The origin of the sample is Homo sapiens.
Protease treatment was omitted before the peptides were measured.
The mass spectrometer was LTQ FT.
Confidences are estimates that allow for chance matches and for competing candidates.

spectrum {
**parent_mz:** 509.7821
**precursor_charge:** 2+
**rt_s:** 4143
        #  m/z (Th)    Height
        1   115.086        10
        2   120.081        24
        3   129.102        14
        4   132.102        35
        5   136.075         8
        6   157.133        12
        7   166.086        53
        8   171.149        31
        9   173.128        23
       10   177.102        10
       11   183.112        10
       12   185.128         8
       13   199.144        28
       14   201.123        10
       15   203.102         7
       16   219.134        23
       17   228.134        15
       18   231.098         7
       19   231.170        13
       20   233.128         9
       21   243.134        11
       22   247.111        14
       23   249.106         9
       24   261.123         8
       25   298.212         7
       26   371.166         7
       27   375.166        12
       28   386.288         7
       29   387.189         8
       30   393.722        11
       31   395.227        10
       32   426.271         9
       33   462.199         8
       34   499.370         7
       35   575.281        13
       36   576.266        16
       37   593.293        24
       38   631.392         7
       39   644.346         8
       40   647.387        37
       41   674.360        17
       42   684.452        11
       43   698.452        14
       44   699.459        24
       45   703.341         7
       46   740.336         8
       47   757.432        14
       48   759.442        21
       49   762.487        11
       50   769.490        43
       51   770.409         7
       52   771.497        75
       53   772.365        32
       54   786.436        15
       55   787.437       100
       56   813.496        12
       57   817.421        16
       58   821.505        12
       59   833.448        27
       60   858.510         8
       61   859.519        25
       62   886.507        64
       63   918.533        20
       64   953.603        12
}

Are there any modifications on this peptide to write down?
No modifications to list.

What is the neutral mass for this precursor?
M = (m/z − 1.00728) × 2 = 1017.550 Da.

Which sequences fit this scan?
1. VVVQPYNSL (prob. 0.99)

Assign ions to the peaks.
y1+ 132.102, immonium Y 136.075, a2+ 171.149, b2+ 199.144, y2-H2O+ 201.123, y2+ 219.134, b3+ 298.212, b4+ 426.271, y5-H2O+ 575.281, y5-NH3+ 576.266, y5+ 593.293, y6-H2O+ 703.341

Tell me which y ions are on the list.
y1, y2 and y5.